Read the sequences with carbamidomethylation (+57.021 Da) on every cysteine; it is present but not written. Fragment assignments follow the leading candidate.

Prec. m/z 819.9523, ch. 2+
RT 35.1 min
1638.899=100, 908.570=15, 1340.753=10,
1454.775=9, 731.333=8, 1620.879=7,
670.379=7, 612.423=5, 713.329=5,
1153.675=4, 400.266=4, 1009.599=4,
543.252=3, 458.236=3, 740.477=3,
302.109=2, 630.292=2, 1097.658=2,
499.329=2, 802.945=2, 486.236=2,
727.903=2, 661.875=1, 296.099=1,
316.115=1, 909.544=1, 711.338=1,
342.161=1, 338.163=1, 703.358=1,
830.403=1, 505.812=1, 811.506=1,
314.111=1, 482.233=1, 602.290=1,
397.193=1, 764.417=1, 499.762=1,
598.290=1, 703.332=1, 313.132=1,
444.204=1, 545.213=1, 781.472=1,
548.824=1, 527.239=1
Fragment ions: 400.266 y3 +RPK | 499.329 y4 +V | 612.423 y5 +L | 740.477 y7 +GA | 811.506 y8 +A | 908.570 y9 +P | 1009.599 y10 +T | 548.824 y11++ +S | 1153.675 y12 +G | 670.379 y13++ +W | 1454.775 y14 +D | 727.903 y14++ | 486.236 b4 | 543.252 b5 +G | 630.292 b6 +S | 731.333 b7 +T | 661.875 y13-NH3++ | 713.329 b7-H2O | 602.290 a6 | 1638.899 prec
First choice: LADWGSTPAGALVRPK [0.99]
Mods: none
Molecular formula: C74H119N21O21
Calculated mass: 1637.8889 Da
Explained intensity: 78%
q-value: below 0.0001
Source protein: Homoserine kinase (thrB, B8H4W6)
Species: Caulobacter vibrioides
Measured neutral mass: 1637.890 Da

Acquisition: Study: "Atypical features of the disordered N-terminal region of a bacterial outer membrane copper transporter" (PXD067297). Derived from Caulobacter vibrioides NA1000. Sample details: strain: NA1000; medium: PYE. Protein cleavage by trypsin. MS instrument: timsTOF Pro.